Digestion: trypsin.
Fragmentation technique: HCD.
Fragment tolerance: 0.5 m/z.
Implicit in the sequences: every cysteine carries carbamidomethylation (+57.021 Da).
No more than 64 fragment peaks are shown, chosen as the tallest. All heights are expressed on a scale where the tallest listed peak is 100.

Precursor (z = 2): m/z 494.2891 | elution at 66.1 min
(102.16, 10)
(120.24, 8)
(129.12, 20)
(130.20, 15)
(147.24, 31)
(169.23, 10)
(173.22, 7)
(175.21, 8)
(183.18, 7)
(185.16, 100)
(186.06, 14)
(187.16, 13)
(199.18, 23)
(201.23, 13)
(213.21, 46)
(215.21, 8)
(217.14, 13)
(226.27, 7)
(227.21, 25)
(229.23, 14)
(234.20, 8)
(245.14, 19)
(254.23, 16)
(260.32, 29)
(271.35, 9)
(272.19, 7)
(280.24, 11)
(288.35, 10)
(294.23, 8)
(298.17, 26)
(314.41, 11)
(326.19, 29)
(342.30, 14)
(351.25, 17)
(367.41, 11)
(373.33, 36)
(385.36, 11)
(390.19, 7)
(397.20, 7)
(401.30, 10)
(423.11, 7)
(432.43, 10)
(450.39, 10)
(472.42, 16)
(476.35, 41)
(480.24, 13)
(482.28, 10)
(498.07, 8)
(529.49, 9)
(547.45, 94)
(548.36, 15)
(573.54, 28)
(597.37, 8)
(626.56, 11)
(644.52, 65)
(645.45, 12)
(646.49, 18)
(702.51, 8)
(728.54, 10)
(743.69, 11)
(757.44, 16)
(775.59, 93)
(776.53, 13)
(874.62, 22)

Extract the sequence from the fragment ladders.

The precursor at m/z 494.2891 with charge 2+ has a neutral mass of 986.564 Da.

The y ions, taken from the C-terminus, build up from water plus a proton (19.018):
y1 147.24: +128.22 = K/Q
y2 260.32: +113.08 = L/I
y3 373.33: +113.01 = L/I
y4 472.42: +99.09 = V
y5 573.54: +101.12 = T
y6 644.52: +70.98 = A
y7 743.69: +99.17 = V
From the end of the y ladder to the whole peptide (MH+): 243.88 = a gap that fits D + E, or F + P, or L/I + M, or M(+15.99) + P (order open)

b series, N-terminal residue first, counted from a proton (1.007):
b2 245.14: +244.13 = a gap that fits D + E, or F + P, or L/I + M, or M(+15.99) + P (order open)
b? 728.54: +483.40 = a gap, left open
Step from the last b ion to MH+ less water: 241.02 = a gap that fits K/Q + L/I (order open)

Putting the steps together: [244.13]VATVLL(K/Q). This is not a full sequence. Leu and Ile weigh the same, so both are written L.

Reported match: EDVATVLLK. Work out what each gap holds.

- ED: calculated 244.070, observed 244.13
Calculated mass 986.565 Da; observed 986.564 Da.

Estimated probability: 99%
Annotation: {"644.52": "y6", "373.33": "y3", "147.24": "y1", "260.32": "y2", "326.19": "b3-H2O", "573.54": "y5", "227.21": "b2-H2O", "245.14": "b2", "472.42": "y4", "217.14": "a2", "645.45": "y6 isotope", "743.69": "y7", "102.16": "a1", "728.54": "b7", "597.37": "b6-H2O", "397.20": "b4-H2O"}